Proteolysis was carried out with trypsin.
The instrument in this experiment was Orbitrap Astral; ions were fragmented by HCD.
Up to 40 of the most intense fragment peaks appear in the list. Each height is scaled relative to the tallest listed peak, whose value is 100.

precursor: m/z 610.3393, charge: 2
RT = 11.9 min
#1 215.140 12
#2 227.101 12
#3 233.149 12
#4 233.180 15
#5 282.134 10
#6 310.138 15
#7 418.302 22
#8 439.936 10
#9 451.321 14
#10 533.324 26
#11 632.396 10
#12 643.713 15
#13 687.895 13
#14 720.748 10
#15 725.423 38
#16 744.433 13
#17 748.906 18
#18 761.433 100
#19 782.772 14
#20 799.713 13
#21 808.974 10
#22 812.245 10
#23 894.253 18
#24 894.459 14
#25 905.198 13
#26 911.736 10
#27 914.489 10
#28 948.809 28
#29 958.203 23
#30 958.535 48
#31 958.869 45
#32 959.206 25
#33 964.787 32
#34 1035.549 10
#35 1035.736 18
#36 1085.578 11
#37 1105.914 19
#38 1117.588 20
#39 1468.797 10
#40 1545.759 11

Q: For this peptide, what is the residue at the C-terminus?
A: Leucine or isoleucine (L/I).

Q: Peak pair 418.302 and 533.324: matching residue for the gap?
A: Difference 115.022, in line with aspartate (D) (residue mass 115.027).

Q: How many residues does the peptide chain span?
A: Peptide length = 8 residues.

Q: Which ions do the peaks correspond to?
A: 233.149: y2 +TI | 418.302: b1 +[TMTpro]-L | 533.324: b2 +D | 761.433: b4 +ID | 215.140: y2-H2O

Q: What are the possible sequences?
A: [TMTpro]-LDIDPETI (confidence 0.95)

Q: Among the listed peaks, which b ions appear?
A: b1, b2 and b4.

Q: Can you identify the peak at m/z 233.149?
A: The peak at m/z 233.149 belongs to y2, i.e. the last 2 residues (TI), charge 1+.

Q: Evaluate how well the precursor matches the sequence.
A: The error is -2.3 ppm relative to the theoretical m/z of 610.3407.

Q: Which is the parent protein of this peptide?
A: C-1-tetrahydrofolate synthase, cytoplasmic (MTHFD1, P11586), residues 521 to 528.